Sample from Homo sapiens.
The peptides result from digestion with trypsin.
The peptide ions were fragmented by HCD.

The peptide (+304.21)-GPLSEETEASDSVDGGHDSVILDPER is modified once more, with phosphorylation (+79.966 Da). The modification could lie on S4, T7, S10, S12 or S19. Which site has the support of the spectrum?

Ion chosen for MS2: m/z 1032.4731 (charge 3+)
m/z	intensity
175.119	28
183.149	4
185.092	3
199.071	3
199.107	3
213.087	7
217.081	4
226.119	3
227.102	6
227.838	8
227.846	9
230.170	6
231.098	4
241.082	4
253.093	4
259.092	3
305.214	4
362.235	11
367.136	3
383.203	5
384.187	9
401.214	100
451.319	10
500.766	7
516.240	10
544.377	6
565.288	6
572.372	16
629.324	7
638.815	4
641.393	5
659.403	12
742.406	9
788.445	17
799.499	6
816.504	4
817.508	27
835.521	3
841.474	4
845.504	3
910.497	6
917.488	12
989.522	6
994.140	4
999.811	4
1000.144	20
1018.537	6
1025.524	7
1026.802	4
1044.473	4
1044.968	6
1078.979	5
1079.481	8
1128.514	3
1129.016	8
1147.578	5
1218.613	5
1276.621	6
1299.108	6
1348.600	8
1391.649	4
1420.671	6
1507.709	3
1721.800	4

The ion evidence from b18^2 at 1044.473, b12 at 1507.709 and b14 at 1721.800 matches a modified S19 and not a modification on S12. With the modification on S19 there is a fit to b18^2 at 1044.473, b11 at 1420.671 and b14 at 1721.800; with it on S10 there is not. It is S19, and not T7, that fits b7 at 1018.537, b8 at 1147.578 and b11 at 1420.671. Site = S19; peptide = (+304.21)-GPLSEETEASDSVDGGHDS(+79.97)VILDPER.

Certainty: 99%
Peak labels: 175.119 (y1); 185.092 (internal-DP-28); 199.071 (internal-SE-18); 199.107 (internal-PE-28); 213.087 (internal-DP); 217.081 (internal-SE); 227.102 (internal-PE); 231.098 (internal-ET); 241.082 (internal-EE-18); 253.093 (internal-HD); 259.092 (internal-EE); 305.214 (whole tag); 362.235 (b1); 367.136 (internal-DGGH); 383.203 (y3-18); 384.187 (y3-17); 401.214 (y3); 516.240 (y4); 544.377 (a3); 572.372 (b3); 629.324 (y5); 638.815 (y12-98^2); 641.393 (b4-18); 659.403 (b4); 742.406 (y6); 788.445 (b5); 841.474 (y7); 910.497 (y8-98); 917.488 (b6); 999.811 (parent-98^3); 1018.537 (b7); 1025.524 (y9-98); 1026.802 (parent-17^3); 1044.473 (b18^2); 1044.968 (b18^2 13C); 1078.979 (b19-98^2); 1079.481 (b19-98^2 13C); 1128.514 (b20-98^2); 1129.016 (b20-98^2 13C); 1147.578 (b8); 1218.613 (b9); 1276.621 (y12-98); 1299.108 (b23-98^2); 1391.649 (y13-98); 1420.671 (b11); 1507.709 (b12); 1721.800 (b14)